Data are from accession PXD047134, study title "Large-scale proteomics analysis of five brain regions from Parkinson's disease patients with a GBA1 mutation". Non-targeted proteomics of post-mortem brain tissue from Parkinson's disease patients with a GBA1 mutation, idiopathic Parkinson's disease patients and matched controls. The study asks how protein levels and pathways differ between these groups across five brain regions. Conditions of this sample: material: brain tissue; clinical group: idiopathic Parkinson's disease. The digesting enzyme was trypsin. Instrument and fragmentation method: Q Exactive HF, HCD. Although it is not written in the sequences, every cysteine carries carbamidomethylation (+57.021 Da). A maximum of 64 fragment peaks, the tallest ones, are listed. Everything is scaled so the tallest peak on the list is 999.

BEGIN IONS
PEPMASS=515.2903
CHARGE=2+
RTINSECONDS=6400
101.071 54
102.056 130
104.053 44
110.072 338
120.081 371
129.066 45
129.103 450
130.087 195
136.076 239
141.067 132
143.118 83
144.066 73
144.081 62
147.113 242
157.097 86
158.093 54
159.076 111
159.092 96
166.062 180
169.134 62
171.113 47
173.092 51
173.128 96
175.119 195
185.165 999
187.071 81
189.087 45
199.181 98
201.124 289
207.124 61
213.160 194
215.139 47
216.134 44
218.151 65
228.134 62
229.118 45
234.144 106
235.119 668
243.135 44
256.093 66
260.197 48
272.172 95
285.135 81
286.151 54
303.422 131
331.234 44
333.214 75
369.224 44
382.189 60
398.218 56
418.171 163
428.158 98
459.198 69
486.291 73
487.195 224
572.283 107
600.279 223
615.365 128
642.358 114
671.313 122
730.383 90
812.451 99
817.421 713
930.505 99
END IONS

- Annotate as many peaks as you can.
  immonium H 110.072 | immonium F 120.081 | y(1)-18 129.103 | y(1)-17 130.087 | y(1) 147.113 | a(2) 185.165 | y(2)-17 201.124 | b(2) 213.160 | y(2) 218.151 | int FH 285.135 | y(3) 331.234 | int FHL 398.218 | int SDFH 487.195 | y(5) 615.365 | y(6) 730.383 | y(7) 817.421 | y(8) 930.505

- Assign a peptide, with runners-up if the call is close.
  VISDFHLAK (confidence 0.99)

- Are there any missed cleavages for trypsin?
  None present.